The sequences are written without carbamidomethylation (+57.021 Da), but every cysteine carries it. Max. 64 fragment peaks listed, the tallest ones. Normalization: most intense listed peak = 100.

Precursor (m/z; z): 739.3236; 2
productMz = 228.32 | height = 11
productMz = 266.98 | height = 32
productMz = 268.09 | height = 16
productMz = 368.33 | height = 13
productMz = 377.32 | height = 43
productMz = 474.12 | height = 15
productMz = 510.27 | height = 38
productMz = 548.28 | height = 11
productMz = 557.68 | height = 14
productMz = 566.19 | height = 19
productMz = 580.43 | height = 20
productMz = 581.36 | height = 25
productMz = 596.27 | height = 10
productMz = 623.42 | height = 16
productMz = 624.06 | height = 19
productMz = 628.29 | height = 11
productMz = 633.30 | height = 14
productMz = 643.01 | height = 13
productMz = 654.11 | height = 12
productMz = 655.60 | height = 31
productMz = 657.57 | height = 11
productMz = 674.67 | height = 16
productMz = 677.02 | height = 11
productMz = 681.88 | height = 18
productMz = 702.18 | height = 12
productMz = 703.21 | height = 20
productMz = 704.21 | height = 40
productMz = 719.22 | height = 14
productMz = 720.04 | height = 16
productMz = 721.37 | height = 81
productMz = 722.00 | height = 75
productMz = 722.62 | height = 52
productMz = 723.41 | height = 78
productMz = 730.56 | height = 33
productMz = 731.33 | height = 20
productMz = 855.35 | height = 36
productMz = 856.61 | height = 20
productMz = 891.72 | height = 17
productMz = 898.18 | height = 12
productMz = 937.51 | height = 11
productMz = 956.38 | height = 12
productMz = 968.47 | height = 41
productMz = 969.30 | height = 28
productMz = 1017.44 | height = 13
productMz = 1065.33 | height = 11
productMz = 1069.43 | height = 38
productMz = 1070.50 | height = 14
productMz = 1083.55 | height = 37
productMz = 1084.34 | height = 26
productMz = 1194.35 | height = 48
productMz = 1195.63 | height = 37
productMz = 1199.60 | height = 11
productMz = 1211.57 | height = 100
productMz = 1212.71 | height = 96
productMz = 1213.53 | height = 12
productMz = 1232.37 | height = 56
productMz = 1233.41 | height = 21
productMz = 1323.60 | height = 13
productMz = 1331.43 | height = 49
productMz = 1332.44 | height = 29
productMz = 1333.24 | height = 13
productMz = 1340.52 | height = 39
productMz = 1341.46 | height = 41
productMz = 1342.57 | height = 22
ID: HEQDLDCGGGYVK [0.99]
Modified residues: only the fixed ones | Order taken from the database: D6-C7
Fragment ions: 580.43 [y6]; 855.35 [y8]; 968.47 [y9]; 1083.55 [y10]; 1211.57 [y11]; 1340.52 [y12]; 266.98 [b2]; 510.27 [b4]; 623.42 [b5]; 898.18 [b7]; 1069.43 [b10]; 1232.37 [b11]; 1331.43 [b12]; 228.32 [y2-H2O]; 1323.60 [y12-NH3]; 730.56 [prec-H2O²⁺]; 969.30 [y9 iso1]; 1070.50 [b10 iso1]; 1212.71 [y11 iso1]; 1233.41 [b11 iso1]; 1332.44 [b12 iso1]

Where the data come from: Material from Ceratopteris richardii was analysed. Sample details: run type: fraction series; material: frond extract; extract: native extract, size exclusion chromatography. The enzyme used for digestion was trypsin. The peptides were measured on Orbitrap Fusion. MS2 resolution: low (0.5 m/z tolerance).